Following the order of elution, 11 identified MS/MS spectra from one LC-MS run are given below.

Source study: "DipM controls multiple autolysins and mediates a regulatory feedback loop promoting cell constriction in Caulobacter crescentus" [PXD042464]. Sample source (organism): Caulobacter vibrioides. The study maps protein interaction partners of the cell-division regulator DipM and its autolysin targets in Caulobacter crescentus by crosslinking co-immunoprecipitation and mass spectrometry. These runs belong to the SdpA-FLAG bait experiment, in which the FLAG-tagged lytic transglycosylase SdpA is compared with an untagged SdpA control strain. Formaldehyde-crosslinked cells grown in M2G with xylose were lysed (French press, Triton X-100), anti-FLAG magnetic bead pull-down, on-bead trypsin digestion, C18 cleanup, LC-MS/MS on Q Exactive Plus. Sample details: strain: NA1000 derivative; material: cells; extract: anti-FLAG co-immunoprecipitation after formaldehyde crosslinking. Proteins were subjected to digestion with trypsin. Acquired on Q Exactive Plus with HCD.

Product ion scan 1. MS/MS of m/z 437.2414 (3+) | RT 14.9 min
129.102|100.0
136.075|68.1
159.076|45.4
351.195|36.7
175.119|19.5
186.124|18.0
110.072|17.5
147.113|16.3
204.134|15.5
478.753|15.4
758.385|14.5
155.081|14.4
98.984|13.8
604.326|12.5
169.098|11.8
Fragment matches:
147.113  y1 +K
204.134  y2 +G
604.326  y6
351.195  y7^2 +P
478.753  y10^2 +PTG
186.124  b2 +GK
129.102  y1-18
169.098  b2-17
Peptide: GKPAPTGPEGLTGK
Match probability: 90%
Monoisotopic mass: 1308.7038 Da; Order not fixed by the main ion series: G1-K2, P3-A4, P5-G7, E9-T12

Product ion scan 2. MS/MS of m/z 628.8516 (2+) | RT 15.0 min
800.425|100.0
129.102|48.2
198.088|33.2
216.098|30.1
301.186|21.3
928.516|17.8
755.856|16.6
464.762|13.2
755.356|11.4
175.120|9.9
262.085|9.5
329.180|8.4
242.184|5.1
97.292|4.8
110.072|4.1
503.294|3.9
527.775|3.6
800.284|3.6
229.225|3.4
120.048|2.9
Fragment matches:
175.120  y1 +R
503.294  y5
800.425  y8 +PAE
928.516  y9 +K
464.762  y9^2
216.098  b3 +GSA
329.180  b4 +I
198.088  b3-18
301.186  a4
242.184  internal-IK
Peptide: GSAIKPAEVASAR
Match probability: 90%
Monoisotopic mass: 1255.6884 Da; Order not fixed by the main ion series: G1-A3, P6-E8, V9-A12

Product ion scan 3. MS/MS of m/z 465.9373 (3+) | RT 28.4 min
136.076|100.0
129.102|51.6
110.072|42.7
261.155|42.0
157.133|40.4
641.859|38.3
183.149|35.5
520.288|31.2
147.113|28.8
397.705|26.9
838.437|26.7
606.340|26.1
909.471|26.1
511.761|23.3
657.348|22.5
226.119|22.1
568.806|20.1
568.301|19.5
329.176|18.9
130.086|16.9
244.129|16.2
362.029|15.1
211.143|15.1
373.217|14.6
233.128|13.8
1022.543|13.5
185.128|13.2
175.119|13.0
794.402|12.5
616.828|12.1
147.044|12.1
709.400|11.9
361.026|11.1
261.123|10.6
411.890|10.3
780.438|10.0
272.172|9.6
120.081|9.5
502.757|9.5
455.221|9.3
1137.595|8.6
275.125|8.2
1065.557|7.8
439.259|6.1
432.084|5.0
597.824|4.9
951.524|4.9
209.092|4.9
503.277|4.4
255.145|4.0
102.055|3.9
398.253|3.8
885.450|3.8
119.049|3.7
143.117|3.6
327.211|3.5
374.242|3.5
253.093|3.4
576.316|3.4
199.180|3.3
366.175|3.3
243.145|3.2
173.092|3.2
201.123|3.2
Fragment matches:
147.113  y1 +K
261.155  y2 +N
374.242  y3 +I
503.277  y4 +E
606.340  y11^2
641.859  y12^2 +A
185.128  b2 +LA
129.102  y1-18
130.086  y1-17
243.145  y2-18
244.129  y2-17
597.824  y11-17^2
616.828  b12-17^2
157.133  a2
327.211  internal-GLR
398.253  internal-AGLR
102.055  immonium E
Peptide: LAGLRPVADEINK
Match probability: 99%
Monoisotopic mass: 1394.7882 Da; Order not fixed by the main ion series: G3-D9

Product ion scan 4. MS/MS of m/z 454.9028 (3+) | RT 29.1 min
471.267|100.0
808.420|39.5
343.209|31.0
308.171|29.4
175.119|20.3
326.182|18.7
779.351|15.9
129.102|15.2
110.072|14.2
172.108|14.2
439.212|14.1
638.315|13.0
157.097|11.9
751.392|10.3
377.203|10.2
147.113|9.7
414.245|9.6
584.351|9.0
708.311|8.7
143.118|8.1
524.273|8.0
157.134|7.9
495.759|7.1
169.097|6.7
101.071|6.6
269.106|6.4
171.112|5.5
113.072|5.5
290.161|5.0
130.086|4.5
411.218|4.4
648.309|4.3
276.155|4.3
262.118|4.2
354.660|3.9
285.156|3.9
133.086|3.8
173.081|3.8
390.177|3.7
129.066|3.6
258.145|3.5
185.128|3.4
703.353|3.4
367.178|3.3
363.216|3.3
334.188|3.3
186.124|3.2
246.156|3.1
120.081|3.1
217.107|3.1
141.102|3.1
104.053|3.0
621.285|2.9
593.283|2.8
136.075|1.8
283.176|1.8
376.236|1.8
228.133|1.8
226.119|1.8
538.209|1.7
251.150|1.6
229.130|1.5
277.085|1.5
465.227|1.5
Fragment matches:
175.119  y1 +R
246.156  y2 +A
343.209  y3 +P
172.108  y3^2
414.245  y4 +A
471.267  y5 +G
584.351  y6 +L
171.112  b2 +GI
308.171  b3 +H
439.212  b4 +M
593.283  b6 +PG
708.311  b7 +D
354.660  b7^2
779.351  b8 +A
390.177  b8^2
229.130  y2-17
326.182  y3-17
290.161  b3-18
143.118  a2
411.218  a4
101.071  internal-GA-28
129.066  internal-GA
141.102  internal-AP-28
157.134  internal-AL-28
169.097  internal-AP
185.128  internal-AL
226.119  internal-GAP
251.150  internal-IH
269.106  internal-HM
104.053  immonium M
110.072  immonium H
Peptide: GIHMPGDALGAPAR
Match probability: 99%
Monoisotopic mass: 1361.6874 Da; Order not fixed by the main ion series: G1-I2, P5-G6

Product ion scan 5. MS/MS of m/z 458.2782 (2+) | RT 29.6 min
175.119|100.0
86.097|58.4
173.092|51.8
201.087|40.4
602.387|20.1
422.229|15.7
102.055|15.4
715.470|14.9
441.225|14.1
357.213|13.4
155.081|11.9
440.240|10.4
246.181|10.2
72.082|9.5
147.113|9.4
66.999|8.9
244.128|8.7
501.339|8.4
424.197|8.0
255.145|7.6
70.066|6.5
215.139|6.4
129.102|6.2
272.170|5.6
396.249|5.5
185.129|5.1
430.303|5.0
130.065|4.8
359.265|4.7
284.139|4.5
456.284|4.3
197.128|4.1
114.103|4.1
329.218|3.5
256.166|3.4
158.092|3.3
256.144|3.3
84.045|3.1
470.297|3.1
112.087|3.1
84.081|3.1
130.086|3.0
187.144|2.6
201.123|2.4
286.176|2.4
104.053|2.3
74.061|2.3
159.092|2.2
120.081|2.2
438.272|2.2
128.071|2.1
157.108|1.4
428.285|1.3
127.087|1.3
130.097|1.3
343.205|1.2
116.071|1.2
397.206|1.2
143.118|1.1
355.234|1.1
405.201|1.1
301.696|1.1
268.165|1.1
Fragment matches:
147.113  y1 +K
246.181  y2 +V
359.265  y3 +L
430.303  y4 +A
501.339  y5 +A
602.387  y6 +T
301.696  y6^2
715.470  y7 +I
201.087  b2 +AE
129.102  y1-18
130.086  y1-17
397.206  b4-18
173.092  a2
286.176  a3
185.129  internal-AL
187.144  internal-IT-28
197.128  internal-IT-18
215.139  internal-IT
244.128  internal-TAA
256.166  internal-AAL
355.234  internal-AALV
357.213  internal-ITAA
72.082  immonium V
74.061  immonium T
84.045  immonium E-18
84.081  immonium K-17
86.097  immonium L/I
102.055  immonium E
Peptide: AEITAALVK
Match probability: 99%
Monoisotopic mass: 914.5437 Da; Order not fixed by the main ion series: A1-E2

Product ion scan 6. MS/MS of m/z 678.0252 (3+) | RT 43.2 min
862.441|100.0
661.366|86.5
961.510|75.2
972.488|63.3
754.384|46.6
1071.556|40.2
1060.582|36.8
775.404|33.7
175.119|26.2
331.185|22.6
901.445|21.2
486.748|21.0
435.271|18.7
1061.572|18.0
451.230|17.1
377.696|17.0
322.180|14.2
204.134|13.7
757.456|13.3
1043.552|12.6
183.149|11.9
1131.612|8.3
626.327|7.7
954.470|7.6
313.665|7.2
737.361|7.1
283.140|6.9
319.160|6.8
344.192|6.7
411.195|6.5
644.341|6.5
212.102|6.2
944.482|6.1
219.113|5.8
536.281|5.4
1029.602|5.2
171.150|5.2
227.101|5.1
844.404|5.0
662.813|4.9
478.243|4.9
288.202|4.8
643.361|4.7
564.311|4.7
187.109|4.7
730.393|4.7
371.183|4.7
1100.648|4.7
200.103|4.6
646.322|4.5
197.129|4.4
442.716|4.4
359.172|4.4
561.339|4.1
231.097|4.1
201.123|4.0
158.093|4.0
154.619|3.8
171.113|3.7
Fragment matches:
175.119  y1 +R
288.202  y2 +L
435.271  y3 +F
564.311  y4 +E
661.366  y5 +P
331.185  y5^2
775.404  y6 +N
862.441  y7 +S
961.510  y8 +V
1060.582  y9 +V
1131.612  y10 +A
344.192  b3 +KTN
626.327  b6 +PNA
313.665  b6^2
754.384  b7 +Q
377.696  b7^2
901.445  b8 +F
451.230  b8^2
972.488  b9 +A
486.748  b9^2
1071.556  b10 +V
536.281  b10^2
158.093  y1-17
643.361  y5-18
644.341  y5-17
322.180  y5-18^2
944.482  y8-17
1043.552  y9-17
730.393  y13-18^2
737.361  b7-17
442.716  b8-17^2
954.470  b9-18
171.113  internal-AV
187.109  internal-VS
200.103  internal-AQ
212.102  internal-NP
219.113  internal-FA
227.101  internal-PE
283.140  internal-PNA
411.195  internal-PNAQ
Peptide: KTNPNAQFAVVSNPEFLR
Match probability: 99%
Monoisotopic mass: 2031.0538 Da; Order not fixed by the main ion series: K1-N3, P4-A6

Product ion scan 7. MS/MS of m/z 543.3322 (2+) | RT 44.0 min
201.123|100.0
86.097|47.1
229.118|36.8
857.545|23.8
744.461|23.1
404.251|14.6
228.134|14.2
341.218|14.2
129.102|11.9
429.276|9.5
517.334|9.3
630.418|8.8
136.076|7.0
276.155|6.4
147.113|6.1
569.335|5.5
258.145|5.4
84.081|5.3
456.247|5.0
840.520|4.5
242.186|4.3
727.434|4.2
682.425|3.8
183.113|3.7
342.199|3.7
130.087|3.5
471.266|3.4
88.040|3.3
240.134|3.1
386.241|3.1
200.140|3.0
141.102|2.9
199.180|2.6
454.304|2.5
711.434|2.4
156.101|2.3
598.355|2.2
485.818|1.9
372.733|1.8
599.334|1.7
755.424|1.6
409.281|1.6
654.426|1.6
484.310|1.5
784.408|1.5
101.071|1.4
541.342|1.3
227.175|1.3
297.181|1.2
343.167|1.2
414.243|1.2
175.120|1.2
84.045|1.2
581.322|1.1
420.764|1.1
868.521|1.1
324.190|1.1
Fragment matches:
147.113  y1 +K
276.155  y2 +E
404.251  y3 +K
517.334  y4 +I
630.418  y5 +L
744.461  y6 +N
372.733  y6^2
857.545  y7 +L
429.276  y7^2
485.818  y8^2 +I
229.118  b2 +DI
342.199  b3 +L
456.247  b4 +N
569.335  b5 +L
129.102  y1-18
130.087  y1-17
258.145  y2-18
386.241  y3-18
727.434  y6-17
840.520  y7-17
420.764  y7-17^2
324.190  b3-18
88.040  a1
201.123  a2
199.180  internal-IL-28
200.140  internal-LN-28
227.175  internal-IL
228.134  internal-LN
242.186  internal-IK
341.218  internal-ILN
454.304  internal-ILNL
484.310  internal-LIKE
84.045  immonium E-18
84.081  immonium K-17
86.097  immonium L/I
Peptide: DILNLIKEK
Match probability: 99%
Monoisotopic mass: 1084.6492 Da; Order not fixed by the main ion series: none
Apparently also in the isolation window: RADILLYGQQGPAAR, 3+, precursor 543.63. Ions: y1 175.120, y4 414.243, y5 471.266, b6 682.425, y8 784.408

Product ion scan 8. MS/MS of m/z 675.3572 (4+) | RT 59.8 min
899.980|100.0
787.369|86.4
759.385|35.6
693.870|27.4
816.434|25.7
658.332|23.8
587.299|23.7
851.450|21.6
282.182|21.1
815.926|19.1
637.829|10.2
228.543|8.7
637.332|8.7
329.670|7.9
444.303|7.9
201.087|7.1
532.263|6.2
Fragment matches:
444.303  y3 +IRR
637.332  y11^2
693.870  y12^2 +L
759.385  y13^2 +M
815.926  y14^2 +L
851.450  y15^2 +A
899.980  y16^2 +P
587.299  b5
658.332  b6 +A
329.670  b6^2
787.369  b7 +E
201.087  internal-AE
282.182  internal-IPA
637.829  y11^2 isotope
816.434  y14^2 isotope
Peptide: RDPAFAEIPALMLTAQTSPEDIRR
Match probability: 90%
Monoisotopic mass: 2697.3908 Da; Order not fixed by the main ion series: R1-F5, T14-D21, I22-R24

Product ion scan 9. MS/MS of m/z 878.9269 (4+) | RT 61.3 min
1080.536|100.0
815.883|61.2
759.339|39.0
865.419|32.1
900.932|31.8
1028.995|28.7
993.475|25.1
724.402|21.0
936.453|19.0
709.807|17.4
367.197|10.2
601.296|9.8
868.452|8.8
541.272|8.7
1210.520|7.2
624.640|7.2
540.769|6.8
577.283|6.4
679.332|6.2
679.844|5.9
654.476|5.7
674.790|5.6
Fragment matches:
367.197  y3 +YGK
724.402  y6 +PFL
868.452  y8 +GS
1080.536  y10 +PD
540.769  y10^2
1210.520  b12
709.807  b14^2 +HA
759.339  b15^2 +V
815.883  b16^2 +L
865.419  b17^2 +V
577.283  b17^3
900.932  b18^2 +A
936.453  b19^2 +A
624.640  b19^3
993.475  b21^2 +GG
1028.995  b22^2 +A
541.272  y10^2 isotope
Peptide: HGPTSEWDTAAGHAVLVAAGGAFTQPDGSPFLYGK
Match probability: 90%
Monoisotopic mass: 3511.6797 Da; Order not fixed by the main ion series: H1-G12, H13-A14, F23-Q25, P26-D27, G28-S29, P30-L32, Y33-K35

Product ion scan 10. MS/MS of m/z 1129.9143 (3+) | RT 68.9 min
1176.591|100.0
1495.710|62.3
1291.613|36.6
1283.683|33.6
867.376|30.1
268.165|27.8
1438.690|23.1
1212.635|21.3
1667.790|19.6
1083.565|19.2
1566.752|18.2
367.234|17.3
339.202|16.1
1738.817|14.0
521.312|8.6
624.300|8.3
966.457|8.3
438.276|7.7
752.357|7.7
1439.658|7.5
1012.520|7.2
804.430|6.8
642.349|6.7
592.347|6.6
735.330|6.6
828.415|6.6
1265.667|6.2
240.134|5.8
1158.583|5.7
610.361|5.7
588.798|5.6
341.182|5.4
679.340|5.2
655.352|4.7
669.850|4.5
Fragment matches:
624.300  y6
752.357  y7 +Q
867.376  y8 +D
966.457  y9 +V
1176.591  y11 +PL
588.798  y11^2
1291.613  y12 +D
1438.690  y13 +F
1495.710  y14 +G
1566.752  y15 +A
1667.790  y16 +T
1738.817  y17 +A
642.349  b6
828.415  b8 +AD
1212.635  b12
1283.683  b13 +A
735.330  y7-17
1158.583  y11-18
1265.667  b13-18
240.134  internal-APA
268.165  internal-PAV
339.202  internal-GLAP
341.182  internal-PDK
367.234  internal-PAVV
Peptide: LSPDKTADLTGLAPAVVATAGFDPLVDQGEGYAK
Match probability: 90%
Monoisotopic mass: 3386.7246 Da; Order not fixed by the main ion series: L1-T6, A7-D8, L9-L12, P14-V17, P24-L25, G29-K34

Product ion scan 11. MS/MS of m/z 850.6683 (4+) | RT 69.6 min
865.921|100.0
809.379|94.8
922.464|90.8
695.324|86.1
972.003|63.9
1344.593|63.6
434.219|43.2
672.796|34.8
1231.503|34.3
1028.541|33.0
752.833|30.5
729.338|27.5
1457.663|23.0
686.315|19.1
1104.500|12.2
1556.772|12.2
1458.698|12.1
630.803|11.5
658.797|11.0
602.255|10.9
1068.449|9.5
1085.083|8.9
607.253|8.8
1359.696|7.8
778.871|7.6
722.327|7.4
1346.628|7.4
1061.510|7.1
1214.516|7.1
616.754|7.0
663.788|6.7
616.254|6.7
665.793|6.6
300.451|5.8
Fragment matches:
434.219  y3 +MQR
1104.500  y9
630.803  y10^2 +R
695.324  y11^2 +E
752.833  y12^2 +D
809.379  y13^2 +I
865.921  y14^2 +L
922.464  y15^2 +L
972.003  y16^2 +V
1028.541  y17^2 +I
1085.083  y18^2 +L
1068.449  b9
1231.503  b10 +Y
616.254  b10^2
1344.593  b11 +L
672.796  b11^2
1457.663  b12 +I
729.338  b12^2
778.871  b13^2 +V
686.315  y11-18^2
607.253  b10-18^2
663.788  b11-18^2
616.754  b10^2 isotope
Peptide: SIETNHPEC(+57.02)YLIVLLIDERPEEVTDMQR
Match probability: 90%
Monoisotopic mass: 3398.6486 Da; Order not fixed by the main ion series: S1-C9, P20-D25, M26-R28